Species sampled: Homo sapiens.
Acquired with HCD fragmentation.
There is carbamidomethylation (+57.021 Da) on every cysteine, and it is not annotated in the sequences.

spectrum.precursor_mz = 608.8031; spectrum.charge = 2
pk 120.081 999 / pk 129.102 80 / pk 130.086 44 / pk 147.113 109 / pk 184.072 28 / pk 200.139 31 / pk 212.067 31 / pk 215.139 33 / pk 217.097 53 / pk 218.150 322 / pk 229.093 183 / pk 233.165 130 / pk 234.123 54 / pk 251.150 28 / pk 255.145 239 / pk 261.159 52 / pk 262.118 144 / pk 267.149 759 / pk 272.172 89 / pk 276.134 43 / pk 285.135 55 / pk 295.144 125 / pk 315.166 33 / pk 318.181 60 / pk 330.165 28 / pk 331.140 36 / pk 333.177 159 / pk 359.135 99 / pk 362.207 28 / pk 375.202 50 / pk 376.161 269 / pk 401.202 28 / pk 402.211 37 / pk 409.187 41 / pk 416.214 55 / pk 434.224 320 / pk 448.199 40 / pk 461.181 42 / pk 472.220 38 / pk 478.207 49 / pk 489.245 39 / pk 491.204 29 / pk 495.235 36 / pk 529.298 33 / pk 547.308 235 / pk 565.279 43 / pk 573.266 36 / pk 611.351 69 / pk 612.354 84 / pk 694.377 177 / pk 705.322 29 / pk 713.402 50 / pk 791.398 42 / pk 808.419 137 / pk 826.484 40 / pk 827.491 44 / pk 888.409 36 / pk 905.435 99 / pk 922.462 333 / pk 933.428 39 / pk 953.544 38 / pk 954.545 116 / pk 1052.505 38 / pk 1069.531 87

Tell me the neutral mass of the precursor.
Taking the proton mass 1.00728 off the m/z and then multiplying by 2 gives 1215.592 Da.

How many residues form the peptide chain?
A total of 10 residues.

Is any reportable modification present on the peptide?
No.

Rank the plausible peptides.
  FFNNFLTDAK: 0.99

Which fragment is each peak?
- y1, 147.11
- y2, 218.15
- y3, 333.18
- y4, 434.22
- y5, 547.31
- y6, 694.38
- y7, 808.42
- y8, 922.46
- y9, 1069.53
- b2, 295.14
- b3, 409.19
- y1-H2O, 129.10
- y1-NH3, 130.09
- y2-H2O, 200.14
- y3-H2O, 315.17
- y4-H2O, 416.21
- y5-H2O, 529.30
- y7-NH3, 791.40
- y8-NH3, 905.44
- a2, 267.15
- internal-LT, 215.14
- internal-NN, 229.09
- internal-FL-CO, 233.17
- internal-FN-CO, 234.12
- internal-FL, 261.16
- internal-FN, 262.12
- internal-LTD, 330.17
- internal-FLT, 362.21
- internal-NFL, 375.20
- internal-FNN, 376.16
- internal-LTDA, 401.20
- internal-NNFL, 489.25
- imm(F), 120.08